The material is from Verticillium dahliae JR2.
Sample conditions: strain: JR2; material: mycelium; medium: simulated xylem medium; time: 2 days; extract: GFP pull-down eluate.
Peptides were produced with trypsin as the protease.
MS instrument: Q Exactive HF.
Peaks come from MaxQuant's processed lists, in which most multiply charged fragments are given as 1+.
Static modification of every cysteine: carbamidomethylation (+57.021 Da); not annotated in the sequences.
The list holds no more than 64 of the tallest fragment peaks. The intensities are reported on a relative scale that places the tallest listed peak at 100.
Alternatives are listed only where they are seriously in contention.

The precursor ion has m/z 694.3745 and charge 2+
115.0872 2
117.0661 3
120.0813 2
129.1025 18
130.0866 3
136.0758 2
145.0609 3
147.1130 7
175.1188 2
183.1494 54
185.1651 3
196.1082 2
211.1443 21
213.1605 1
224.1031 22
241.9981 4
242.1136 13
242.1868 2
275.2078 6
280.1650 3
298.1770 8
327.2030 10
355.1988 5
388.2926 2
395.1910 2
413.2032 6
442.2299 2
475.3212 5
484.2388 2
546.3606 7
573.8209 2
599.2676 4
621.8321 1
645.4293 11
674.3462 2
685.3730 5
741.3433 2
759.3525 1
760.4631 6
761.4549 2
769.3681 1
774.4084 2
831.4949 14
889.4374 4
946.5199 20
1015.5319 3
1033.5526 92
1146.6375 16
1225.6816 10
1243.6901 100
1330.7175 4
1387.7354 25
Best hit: GSPISDADVASLKK [firm, 99%]
PTMs: none; Elemental formula: C59H102N16O22; Monoisotopic mass: 1386.7355 Da; Mass error: -0.7 ppm; Share of listed intensity explained: 93%; Bond coverage: 13 of 13; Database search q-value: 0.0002; Species: Verticillium dahliae; Precursor neutral mass: 1386.734 Da; Order taken from the database: none
Labelled peaks: 117.0661 = a2, 129.1025 = y1-H2O, 130.0866 = y1-NH3, 145.0609 = b2, 147.1130 = y1, 183.1494 = int PI-CO, 211.1443 = int PI, 224.1031 = b3-H2O, 242.1136 = b3, 242.1868 = int LK, 275.2078 = y2, 280.1650 = int SPI-H2O, 298.1770 = int SPI, 327.2030 = a4, 355.1988 = b4, 388.2926 = y3, 413.2032 = int PISD, 442.2299 = b5, 475.3212 = y4, 484.2388 = int PISDA, 546.3606 = y5, 573.8209 = y11 2+, 599.2676 = int PISDAD, 645.4293 = y6, 685.3730 = precursor-H2O 2+, 760.4631 = y7, 831.4949 = y8, 946.5199 = y9, 1033.5526 = y10, 1146.6375 = y11, 1225.6816 = y12-H2O, 1243.6901 = y12, 1330.7175 = y13, 1387.7354 = precursor